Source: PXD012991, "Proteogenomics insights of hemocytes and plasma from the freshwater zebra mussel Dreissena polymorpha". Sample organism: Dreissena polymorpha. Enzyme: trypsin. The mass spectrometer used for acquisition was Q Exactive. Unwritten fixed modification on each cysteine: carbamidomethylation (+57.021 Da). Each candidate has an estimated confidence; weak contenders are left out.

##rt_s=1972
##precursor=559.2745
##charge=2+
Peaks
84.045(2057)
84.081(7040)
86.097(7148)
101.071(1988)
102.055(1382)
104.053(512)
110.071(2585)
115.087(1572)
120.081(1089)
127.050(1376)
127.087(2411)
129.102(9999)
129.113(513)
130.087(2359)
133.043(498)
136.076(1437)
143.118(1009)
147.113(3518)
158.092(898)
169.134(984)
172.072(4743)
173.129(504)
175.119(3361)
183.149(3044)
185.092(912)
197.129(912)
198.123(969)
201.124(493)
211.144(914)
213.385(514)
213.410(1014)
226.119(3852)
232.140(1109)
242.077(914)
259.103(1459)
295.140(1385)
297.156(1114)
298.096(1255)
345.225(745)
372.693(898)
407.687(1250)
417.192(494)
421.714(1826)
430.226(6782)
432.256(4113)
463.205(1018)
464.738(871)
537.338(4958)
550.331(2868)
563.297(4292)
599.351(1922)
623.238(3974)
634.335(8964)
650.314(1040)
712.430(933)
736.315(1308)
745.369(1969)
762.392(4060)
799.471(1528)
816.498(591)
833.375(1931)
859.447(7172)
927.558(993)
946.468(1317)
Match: GNSPQAMSLGR
Posterior probability: 99%
Mods: none; Monoisotopic mass: 1116.5346 Da; Precursor error: -0.1 ppm; Bonds covered: 9 of 10; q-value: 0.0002; From protein: Vinculin (DPMN_012852, A0A9D4N7T8); Protein positions: 324-334; Species: Dreissena polymorpha; Measured neutral mass: 1116.534 Da; Residues whose order the peaks leave open: G1-N2
Matched peaks:
* 84.045 = immonium Q-NH3
* 86.097 = immonium L/I
* 101.071 = immonium Q
* 104.053 = immonium M
* 129.113 = immonium R
* 158.092 = y1-NH3
* 172.072 = b2
* 173.129 = int SL-CO
* 175.119 = y1
* 185.092 = int SP
* 198.123 = int PQ-CO
* 201.124 = int SL
* 226.119 = int PQ
* 232.140 = y2
* 242.077 = b3-NH3
* 259.103 = b3
* 297.156 = int PQA
* 345.225 = y3
* 372.693 = y7-H2O++
* 421.714 = y8-NH3++
* 430.226 = y8++
* 432.256 = y4
* 464.738 = y9-H2O++
* 563.297 = y5
* 634.335 = y6
* 745.369 = y7-NH3
* 762.392 = y7
* 859.447 = y8